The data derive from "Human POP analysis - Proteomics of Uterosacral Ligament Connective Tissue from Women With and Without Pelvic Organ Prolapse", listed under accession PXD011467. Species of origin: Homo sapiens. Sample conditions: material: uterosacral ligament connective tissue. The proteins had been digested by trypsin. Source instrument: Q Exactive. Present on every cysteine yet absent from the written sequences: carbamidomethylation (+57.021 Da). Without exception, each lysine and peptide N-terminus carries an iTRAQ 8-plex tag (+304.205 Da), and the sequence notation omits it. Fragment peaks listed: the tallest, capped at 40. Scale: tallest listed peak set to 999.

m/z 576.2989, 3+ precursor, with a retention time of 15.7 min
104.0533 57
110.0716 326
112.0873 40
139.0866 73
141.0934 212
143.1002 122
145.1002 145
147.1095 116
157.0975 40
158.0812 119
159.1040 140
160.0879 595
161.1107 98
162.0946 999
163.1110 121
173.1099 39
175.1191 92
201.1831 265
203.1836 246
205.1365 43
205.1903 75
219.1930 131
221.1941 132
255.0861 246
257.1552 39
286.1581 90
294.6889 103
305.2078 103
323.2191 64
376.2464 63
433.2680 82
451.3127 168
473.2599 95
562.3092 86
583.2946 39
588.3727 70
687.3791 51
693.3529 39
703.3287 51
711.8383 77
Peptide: no peptide assigned